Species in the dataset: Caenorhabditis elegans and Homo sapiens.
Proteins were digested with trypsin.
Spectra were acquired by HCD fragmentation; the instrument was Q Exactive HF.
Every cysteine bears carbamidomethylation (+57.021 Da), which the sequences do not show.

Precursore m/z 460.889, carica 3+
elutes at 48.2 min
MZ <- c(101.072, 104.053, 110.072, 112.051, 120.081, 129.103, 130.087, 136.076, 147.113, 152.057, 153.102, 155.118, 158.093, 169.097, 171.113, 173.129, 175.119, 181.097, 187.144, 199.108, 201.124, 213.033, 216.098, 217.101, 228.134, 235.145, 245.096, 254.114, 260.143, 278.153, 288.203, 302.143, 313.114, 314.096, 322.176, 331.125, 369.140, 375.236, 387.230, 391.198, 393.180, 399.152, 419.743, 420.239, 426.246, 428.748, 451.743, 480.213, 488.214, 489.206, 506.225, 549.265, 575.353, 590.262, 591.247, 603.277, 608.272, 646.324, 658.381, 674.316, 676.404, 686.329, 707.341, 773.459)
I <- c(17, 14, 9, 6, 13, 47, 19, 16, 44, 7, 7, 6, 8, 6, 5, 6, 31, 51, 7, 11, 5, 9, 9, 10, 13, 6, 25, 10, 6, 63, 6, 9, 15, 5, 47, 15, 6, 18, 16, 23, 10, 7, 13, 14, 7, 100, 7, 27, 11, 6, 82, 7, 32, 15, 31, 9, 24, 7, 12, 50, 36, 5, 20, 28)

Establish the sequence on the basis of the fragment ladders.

A precursor at m/z 460.889 with charge 3+ means a neutral mass of 1379.645 Da.

From the C-terminus, the y series, with water plus one proton (19.018) as its origin:
y1 147.113: +128.095 = K
y2 278.153: +131.040 = M
y3 393.180: +115.027 = D
y4 480.213: +87.033 = S
y5 608.272: +128.059 = Q
y6 707.341: +99.069 = V
From the last y ion to the intact peptide (MH+): 673.31 = residues left unassigned

Beginning at a proton (1.007), read the b ions from the N-terminus:
b? 391.198: +390.191 = residues left unassigned
b? 506.225: +115.027 = D
b? 603.277: +97.052 = P
b? 674.316: +71.039 = A

From these steps alone: [390.191 Da]DPAVQSDMK.

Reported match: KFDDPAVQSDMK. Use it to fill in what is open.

KFD accounts for the 390.191 gap (calc. 390.190).
The peptide's calculated mass is 1379.639 Da.

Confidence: very high
Peak identities: [(101.072, "Q immonium"), (104.053, "M immonium"), (120.081, "F immonium"), (129.103, "y1-H2O+"), (130.087, "y1-NH3+"), (147.113, "y1+"), (260.143, "y2-H2O+"), (278.153, "y2+"), (302.143, "b5++"), (313.114, "internal-QSD-H2O"), (331.125, "internal-QSD"), (391.198, "b3+"), (393.180, "y3+"), (399.152, "internal-DDPA"), (480.213, "y4+"), (488.214, "b4-H2O+"), (506.225, "b4+"), (590.262, "y5-H2O+"), (591.247, "y5-NH3+"), (603.277, "b5+"), (608.272, "y5+"), (646.324, "a6+"), (674.316, "b6+"), (707.341, "y6+")]